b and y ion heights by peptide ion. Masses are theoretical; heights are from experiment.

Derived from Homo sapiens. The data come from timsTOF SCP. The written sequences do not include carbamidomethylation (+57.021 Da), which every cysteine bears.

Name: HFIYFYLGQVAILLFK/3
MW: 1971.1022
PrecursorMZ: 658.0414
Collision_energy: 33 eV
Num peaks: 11
407.265 89 y3
436.211 100 b6++
520.349 72 y4
561.282 90 b4
670.345 73 b11++
704.471 77 y6
708.350 56 b5
803.539 87 y7
871.414 43 b6
984.498 73 b7
988.619 72 y9

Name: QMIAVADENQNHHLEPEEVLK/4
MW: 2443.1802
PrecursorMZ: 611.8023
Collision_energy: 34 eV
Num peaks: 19
260.197 84 y2
373.190 45 b3
422.227 35 y7++
444.228 53 b4
488.308 81 y4
543.296 31 b5
615.828 83 y10++
617.350 71 y5
672.849 94 y11++
714.403 44 y6
729.360 54 b7
843.446 58 y7
858.421 100 y14++
915.935 80 y15++
951.453 93 y16++
956.530 78 y8
1036.506 20 y18++
1093.589 19 y9
1230.648 50 y10

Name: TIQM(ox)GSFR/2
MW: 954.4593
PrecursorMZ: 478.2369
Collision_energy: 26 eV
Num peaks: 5
343.198 41 b3
466.241 40 y4
490.233 35 b4
613.276 23 y5
741.335 100 y6

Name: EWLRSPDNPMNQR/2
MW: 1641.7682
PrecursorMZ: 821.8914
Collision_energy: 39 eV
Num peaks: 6
585.314 81 b4
645.314 73 y5
759.357 11 y6
874.384 47 y7
884.426 100 b7
1058.468 68 y9

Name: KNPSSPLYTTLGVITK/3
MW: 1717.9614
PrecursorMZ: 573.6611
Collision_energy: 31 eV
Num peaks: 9
361.245 69 y3
514.262 67 b5
517.334 38 y5
630.419 64 y6
724.399 96 b7
731.466 66 y7
832.514 100 y8
887.462 89 b8
995.577 59 y9

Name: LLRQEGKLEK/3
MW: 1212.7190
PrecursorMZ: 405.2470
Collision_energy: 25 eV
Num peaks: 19
227.175 35 b2
259.171 61 y4++
276.155 39 y2
320.692 30 b5++
349.203 48 b6++
352.203 40 y6++
383.277 44 b3
389.239 65 y3
413.251 35 b7++
469.793 83 b8++
494.283 95 y8++
511.335 36 b4
517.334 36 y4
550.825 100 y9++
574.356 33 y5
640.378 47 b5
697.399 35 b6
703.398 30 y6
825.494 45 b7

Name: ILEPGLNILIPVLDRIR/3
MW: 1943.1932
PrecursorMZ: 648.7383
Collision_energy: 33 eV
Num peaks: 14
227.175 73 b2
356.218 13 b3
434.772 70 y7++
444.304 94 y3
491.314 100 y8++
547.856 78 y9++
559.331 51 y4
661.419 55 y11++
746.472 79 y13++
794.998 67 y14++
850.503 66 b8
859.520 53 y15++
868.536 48 y7
916.062 69 y16++

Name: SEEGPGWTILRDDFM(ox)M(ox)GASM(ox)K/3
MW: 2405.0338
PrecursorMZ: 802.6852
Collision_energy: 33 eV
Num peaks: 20
346.124 45 b3
381.180 64 y3
403.146 74 b4
500.199 50 b5
509.239 68 y5
533.206 74 y9++
557.220 31 b6
671.325 53 b12++
725.312 90 y12++
728.839 14 b13++
743.299 55 b7
781.854 100 y13++
832.378 99 y14++
844.347 19 b8
950.378 44 y8
953.928 79 y16++
957.431 77 b9
1002.455 59 y17++
1030.966 59 y18++
1095.487 57 y19++

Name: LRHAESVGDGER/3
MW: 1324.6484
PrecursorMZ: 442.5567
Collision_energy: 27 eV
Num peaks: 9
361.183 64 y3
407.251 17 b3
425.730 93 b8++
476.210 52 y4
478.288 98 b4
533.231 48 y5
607.331 100 b5
694.363 59 b6
719.332 58 y7

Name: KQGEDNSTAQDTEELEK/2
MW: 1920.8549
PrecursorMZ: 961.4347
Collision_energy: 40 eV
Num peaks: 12
389.239 70 y3
443.225 100 b4
518.282 43 y4
558.252 54 b5
647.325 59 y5
748.372 54 y6
863.399 45 y7
931.412 50 b9
991.458 32 y8
1059.470 53 b10
1163.543 63 y10
1250.575 16 y11

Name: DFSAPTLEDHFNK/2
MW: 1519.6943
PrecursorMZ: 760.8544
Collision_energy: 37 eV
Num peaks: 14
263.103 100 b2
350.135 82 b3
408.224 45 y3
421.172 15 b4
518.225 31 b5
545.283 66 y4
619.272 33 b6
660.310 34 y5
789.353 33 y6
902.437 35 y7
1003.484 26 y8
1100.537 53 y9
1171.574 32 y10
1258.606 17 y11